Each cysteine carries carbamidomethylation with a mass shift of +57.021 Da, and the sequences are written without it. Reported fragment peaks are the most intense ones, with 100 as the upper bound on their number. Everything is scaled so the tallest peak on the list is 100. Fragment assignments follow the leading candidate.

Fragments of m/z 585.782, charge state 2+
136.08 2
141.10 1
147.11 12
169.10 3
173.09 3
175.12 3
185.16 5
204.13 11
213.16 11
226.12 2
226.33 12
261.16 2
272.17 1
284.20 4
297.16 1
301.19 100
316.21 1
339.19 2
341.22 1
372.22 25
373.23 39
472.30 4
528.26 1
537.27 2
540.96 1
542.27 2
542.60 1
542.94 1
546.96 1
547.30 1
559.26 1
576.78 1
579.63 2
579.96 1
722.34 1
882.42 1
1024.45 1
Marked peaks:
136.08 → Imm-Y
147.11 → y1
204.13 → y2
261.16 → y3
559.26 → b5
576.78 → parent-H2O^2
722.34 → b6
1024.45 → b10
Candidate peptides:
1) RPSSMYSTGGK (90%)
Modifications: none | Chemical formula: C48H79N15O17S | Theoretical neutral mass: 1169.5499 Da | Bonds covered: 5 of 10 | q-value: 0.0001 | Observed mass: 1169.549 Da | Residues whose order the peaks leave open: R1-M5, S7-T8

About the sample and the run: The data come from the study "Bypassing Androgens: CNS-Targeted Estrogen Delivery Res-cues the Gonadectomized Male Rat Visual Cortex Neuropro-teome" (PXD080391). The analysed material came from Rattus norvegicus. The digestion used trypsin. Tandem mass spectra were obtained on Orbitrap Exploris 480.